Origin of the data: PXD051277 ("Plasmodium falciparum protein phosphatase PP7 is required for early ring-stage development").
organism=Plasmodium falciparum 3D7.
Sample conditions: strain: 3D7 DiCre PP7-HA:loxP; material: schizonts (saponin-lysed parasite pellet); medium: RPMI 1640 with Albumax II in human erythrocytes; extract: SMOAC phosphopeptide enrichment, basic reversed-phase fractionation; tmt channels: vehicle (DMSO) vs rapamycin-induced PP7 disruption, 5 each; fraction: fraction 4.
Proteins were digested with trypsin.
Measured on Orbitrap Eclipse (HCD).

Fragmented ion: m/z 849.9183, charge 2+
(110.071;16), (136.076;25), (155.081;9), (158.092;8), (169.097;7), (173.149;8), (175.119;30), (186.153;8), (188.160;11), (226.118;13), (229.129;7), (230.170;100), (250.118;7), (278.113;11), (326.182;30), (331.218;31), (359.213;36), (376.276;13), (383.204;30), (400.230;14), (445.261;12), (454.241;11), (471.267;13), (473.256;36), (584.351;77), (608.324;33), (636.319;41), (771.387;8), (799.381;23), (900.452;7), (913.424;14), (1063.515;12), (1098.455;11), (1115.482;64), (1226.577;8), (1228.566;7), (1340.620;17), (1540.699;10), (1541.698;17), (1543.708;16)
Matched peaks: {"136.076": "Y immonium", "155.081": "GP internal", "158.092": "y1-17", "169.097": "PA internal", "175.119": "y1", "226.118": "AGP internal", "229.129": "y2-17", "230.170": "cleaved tag", "250.118": "NY-28 internal", "278.113": "NY internal", "326.182": "y3-17", "331.218": "a1", "359.213": "b1", "383.204": "y4-17", "400.230": "y4", "445.261": "a2", "454.241": "y5-17", "471.267": "y5", "473.256": "b2", "584.351": "y6", "608.324": "a3", "636.319": "b3", "771.387": "a4", "799.381": "b4", "900.452": "y9", "913.424": "b5", "1063.515": "y10", "1098.455": "b7-17", "1115.482": "b7", "1226.577": "y11", "1228.566": "b8", "1340.620": "y12"}
Sequence: (tmt)-ENYYNSDIAGPAR - 99%
Modified residues: a TMT 6/10/11-plex tag on the N-terminus; Formula: C71[13C]4H112N19[15N]O25; Calculated mass: 1697.8212 Da; Error: +0.5 ppm; Share of listed intensity explained: 88%; Bonds covered: 9 of 12; Protein match: Rhoptry-associated protein 2 (PF3D7_0501600, Q8I484)